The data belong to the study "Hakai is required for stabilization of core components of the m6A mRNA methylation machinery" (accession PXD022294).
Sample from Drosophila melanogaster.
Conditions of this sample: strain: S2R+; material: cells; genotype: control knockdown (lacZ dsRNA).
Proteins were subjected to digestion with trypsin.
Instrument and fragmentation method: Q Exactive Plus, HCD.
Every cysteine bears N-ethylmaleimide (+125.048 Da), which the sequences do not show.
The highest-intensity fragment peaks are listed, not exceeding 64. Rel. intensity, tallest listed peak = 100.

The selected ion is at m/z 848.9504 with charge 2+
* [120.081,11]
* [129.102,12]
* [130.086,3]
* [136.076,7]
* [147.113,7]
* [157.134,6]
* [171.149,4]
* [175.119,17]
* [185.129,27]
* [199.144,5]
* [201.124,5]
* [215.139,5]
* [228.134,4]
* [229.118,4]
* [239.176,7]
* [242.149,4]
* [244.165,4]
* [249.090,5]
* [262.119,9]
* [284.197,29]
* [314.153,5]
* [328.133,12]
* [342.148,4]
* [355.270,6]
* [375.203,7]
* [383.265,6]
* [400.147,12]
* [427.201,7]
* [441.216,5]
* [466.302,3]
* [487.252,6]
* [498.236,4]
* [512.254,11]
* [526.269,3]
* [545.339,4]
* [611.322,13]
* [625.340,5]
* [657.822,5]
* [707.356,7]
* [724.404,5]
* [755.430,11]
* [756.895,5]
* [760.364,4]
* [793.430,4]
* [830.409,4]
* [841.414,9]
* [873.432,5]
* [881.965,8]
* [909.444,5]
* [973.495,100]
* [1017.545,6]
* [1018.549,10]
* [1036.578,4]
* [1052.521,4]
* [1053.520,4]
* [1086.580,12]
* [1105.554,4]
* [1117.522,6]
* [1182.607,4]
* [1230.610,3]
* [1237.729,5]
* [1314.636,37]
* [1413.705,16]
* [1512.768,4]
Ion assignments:
175.12 → y1+
545.34 → y4+
973.50 → y8+
487.25 → y8++
1086.58 → y9+
1314.64 → y10+
657.82 → y10++
1413.71 → y11+
707.36 → y11++
1512.77 → y12+
756.90 → y12++
185.13 → b2+
284.20 → b3+
383.27 → b4+
611.32 → b5+
724.40 → b6+
157.13 → a2+
355.27 → a4+
171.15 → internal VV-CO
199.14 → internal VV
314.15 → internal CI-CO
328.13 → internal VC
342.15 → internal CI
427.20 → internal VVC
441.22 → internal VCI
498.24 → internal AVVC
Peptide: IAVVCIPSEDELKR (very strong, 99%)
Modified residues: only the fixed ones
Formula: C74H125N19O24S
Calculated mass: 1695.8866 Da
Order not fixed by the main ion series: I1-A2, P7-D10, E11-K13